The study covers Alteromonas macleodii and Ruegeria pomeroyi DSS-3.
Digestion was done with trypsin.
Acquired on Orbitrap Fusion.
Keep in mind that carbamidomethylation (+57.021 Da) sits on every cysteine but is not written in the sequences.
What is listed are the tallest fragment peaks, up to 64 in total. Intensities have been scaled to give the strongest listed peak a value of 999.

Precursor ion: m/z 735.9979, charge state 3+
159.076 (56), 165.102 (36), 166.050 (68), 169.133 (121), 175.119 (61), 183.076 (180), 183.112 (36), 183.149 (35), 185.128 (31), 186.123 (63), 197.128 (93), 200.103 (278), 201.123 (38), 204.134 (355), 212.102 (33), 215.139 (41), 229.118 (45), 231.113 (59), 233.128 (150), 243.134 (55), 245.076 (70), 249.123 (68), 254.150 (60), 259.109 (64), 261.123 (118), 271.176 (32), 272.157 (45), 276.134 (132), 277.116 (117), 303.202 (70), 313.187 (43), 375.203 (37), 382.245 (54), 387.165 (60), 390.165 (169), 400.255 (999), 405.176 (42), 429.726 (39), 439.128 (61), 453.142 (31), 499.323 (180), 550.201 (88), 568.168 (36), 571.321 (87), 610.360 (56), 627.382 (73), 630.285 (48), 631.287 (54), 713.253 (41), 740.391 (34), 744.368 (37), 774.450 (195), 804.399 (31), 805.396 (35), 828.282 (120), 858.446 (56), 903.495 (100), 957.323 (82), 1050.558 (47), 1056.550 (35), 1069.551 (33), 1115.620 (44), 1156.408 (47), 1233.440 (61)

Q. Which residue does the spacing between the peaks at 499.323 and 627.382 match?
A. Spacing 128.059 -> glutamine (Q), residue mass 128.059.

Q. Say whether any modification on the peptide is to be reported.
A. The answer is no.

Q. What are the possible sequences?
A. AQPYECYDEFEFQVPVGK (confidence 99%)

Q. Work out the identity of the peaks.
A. int VP-CO 169.133, b2-NH3 183.076, y2-H2O 186.123, int VP 197.128, b2 200.103, y2 204.134, int PY-CO 233.128, int DE 245.076, int EF-CO 249.123, int PVG 254.150, int EF-H2O 259.109, int PY 261.123, int FQ 276.134, int EF 277.116, y3 303.202, int FQV 375.203, y4-H2O 382.245, int EFQ-H2O 387.165, int PYE 390.165, y4 400.255, int EFQ 405.176, int CYD 439.128, int YEC 453.142, y5 499.323, int ECYD 568.168, y6-NH3 610.360, y6 627.382, y7 774.450, int PYECYD 828.282, y8 903.495, y9 1050.558

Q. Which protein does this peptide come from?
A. NADH-quinone oxidoreductase subunit D (nuoD, Q5LPR7, Ruegeria pomeroyi), residues 246 to 263.

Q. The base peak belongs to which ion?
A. The peak at m/z 400.255 is y4: the last 4 residues (PVGK), charge 1+.

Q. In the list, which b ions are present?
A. b2.

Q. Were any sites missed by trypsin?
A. Count: 0.